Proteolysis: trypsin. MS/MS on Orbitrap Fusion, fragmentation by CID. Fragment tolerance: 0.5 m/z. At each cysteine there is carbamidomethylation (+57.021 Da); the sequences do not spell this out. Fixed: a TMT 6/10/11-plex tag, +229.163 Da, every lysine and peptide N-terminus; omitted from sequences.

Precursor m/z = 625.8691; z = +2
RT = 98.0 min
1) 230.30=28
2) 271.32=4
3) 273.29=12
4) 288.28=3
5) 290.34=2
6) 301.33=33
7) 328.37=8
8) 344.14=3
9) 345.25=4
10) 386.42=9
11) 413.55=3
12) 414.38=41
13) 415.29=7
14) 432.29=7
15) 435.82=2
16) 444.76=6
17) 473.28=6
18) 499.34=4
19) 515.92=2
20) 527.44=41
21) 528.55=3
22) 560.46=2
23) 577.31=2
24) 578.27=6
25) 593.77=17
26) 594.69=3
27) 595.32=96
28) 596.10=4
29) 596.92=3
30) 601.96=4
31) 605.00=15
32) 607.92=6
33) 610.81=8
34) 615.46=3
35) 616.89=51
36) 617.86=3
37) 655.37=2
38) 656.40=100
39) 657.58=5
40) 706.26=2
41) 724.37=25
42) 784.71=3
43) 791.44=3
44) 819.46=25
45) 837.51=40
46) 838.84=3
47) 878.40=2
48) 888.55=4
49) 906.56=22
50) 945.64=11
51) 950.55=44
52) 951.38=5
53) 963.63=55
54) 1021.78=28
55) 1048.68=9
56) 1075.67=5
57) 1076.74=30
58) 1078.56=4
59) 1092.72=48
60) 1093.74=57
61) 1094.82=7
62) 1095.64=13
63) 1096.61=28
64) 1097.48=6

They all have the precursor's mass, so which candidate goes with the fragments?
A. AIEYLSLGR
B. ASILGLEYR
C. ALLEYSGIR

C. b and y ion matches: 11 for A, 6 for B and 15 for C.

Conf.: very high
Labelled peaks: 271.32 [y2-NH3] | 273.29 [a1] | 288.28 [y2] | 301.33 [b1] | 345.25 [y3] | 386.42 [a2] | 414.38 [b2] | 432.29 [y4] | 499.34 [a3] | 527.44 [b3] | 528.55 [b3 isotope] | 577.31 [y5-H2O] | 578.27 [y5-NH3] | 595.32 [y5] | 616.89 [p-H2O²⁺] | 656.40 [b4] | 657.58 [b4 isotope] | 724.37 [y6] | 819.46 [b5 or y7-H2O] | 837.51 [y7] | 888.55 [b6-H2O] | 906.56 [b6] | 945.64 [b7-H2O] | 950.55 [y8] | 951.38 [y8 isotope] | 963.63 [b7] | 1048.68 [a8] | 1076.74 [b8]